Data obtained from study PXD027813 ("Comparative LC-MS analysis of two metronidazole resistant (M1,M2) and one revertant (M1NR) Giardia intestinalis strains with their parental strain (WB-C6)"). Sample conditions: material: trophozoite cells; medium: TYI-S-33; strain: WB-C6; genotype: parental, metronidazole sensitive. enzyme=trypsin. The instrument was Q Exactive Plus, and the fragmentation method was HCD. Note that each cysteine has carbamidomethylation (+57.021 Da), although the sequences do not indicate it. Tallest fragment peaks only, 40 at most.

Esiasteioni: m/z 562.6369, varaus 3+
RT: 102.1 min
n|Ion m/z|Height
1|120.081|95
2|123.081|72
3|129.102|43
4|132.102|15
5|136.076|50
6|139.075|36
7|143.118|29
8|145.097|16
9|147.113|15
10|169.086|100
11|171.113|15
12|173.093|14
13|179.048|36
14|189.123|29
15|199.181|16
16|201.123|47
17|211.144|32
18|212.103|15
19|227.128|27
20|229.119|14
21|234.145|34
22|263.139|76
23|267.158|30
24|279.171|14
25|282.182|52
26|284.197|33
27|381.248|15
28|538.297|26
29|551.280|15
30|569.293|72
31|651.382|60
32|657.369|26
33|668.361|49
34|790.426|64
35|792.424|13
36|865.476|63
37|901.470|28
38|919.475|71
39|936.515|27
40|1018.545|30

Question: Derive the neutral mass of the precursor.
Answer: First m/z − 1.00728, then × 3: 1684.889 Da.

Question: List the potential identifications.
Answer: TADPLAVVEDLNTLSK (99%)

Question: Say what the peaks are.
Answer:
129.102 y1-18
145.097 a2
147.113 y1
173.093 b2
234.145 y2
282.182 PLA internal
284.197 LAV internal
381.248 PLAV internal
551.280 b6-18
569.293 b6
668.361 b7
790.426 y7
901.470 y8-18
919.475 y8
1018.545 y9

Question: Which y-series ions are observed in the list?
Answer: y1, y2, y7, y8 and y9.

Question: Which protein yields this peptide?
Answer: Uncharacterized protein (GL50803_0021474, A8BIN5, Giardia intestinalis), residues 1466 to 1481.

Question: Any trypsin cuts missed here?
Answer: No, none.

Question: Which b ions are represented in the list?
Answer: b2, b6 and b7.